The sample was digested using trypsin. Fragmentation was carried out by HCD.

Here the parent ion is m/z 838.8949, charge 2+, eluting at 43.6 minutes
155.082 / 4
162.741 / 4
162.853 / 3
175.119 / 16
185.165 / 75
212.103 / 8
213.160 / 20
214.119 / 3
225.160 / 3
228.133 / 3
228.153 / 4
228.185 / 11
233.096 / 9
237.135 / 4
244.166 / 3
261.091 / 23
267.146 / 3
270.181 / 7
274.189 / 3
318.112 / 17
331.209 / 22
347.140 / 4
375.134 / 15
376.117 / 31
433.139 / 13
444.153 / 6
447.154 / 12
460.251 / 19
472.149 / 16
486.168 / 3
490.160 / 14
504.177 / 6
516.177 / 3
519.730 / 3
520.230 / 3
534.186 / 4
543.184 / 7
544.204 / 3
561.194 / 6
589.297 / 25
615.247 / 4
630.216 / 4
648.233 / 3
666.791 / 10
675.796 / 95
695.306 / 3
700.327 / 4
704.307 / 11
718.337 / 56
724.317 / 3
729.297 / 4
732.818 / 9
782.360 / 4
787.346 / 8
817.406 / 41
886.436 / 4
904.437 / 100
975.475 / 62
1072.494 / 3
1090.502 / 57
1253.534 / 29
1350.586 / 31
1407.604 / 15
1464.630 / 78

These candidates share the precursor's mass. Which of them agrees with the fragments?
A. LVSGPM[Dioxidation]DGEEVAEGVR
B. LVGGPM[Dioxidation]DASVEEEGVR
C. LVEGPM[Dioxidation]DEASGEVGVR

B fits best. Matches among the b and y ions: 8 for A, 20 for B and 7 for C.

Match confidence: 90%
Peaks accounted for:
m/z 155.082: int GP
m/z 175.119: y1
m/z 185.165: a2
m/z 212.103: int GGP
m/z 213.160: b2
m/z 214.119: int VGG
m/z 233.096: int PM[Dioxidation]-CO
m/z 261.091: int PM[Dioxidation]
m/z 270.181: b3
m/z 274.189: y2
m/z 318.112: int GPM[Dioxidation]
m/z 331.209: y3
m/z 375.134: int GGPM[Dioxidation]
m/z 376.117: int PM[Dioxidation]D
m/z 433.139: int GPM[Dioxidation]D
m/z 447.154: int PM[Dioxidation]DA
m/z 460.251: y4
m/z 534.186: int PM[Dioxidation]DAS
m/z 589.297: y5
m/z 666.791: y12-H2O 2+
m/z 675.796: y12 2+
m/z 695.306: y13-H2O 2+
m/z 700.327: y6-H2O
m/z 704.307: y13 2+
m/z 718.337: y6
m/z 732.818: y14 2+
m/z 782.360: y15 2+
m/z 817.406: y7
m/z 886.436: y8-H2O
m/z 904.437: y8
m/z 975.475: y9
m/z 1072.494: y10-H2O
m/z 1090.502: y10
m/z 1253.534: y11
m/z 1350.586: y12
m/z 1407.604: y13
m/z 1464.630: y14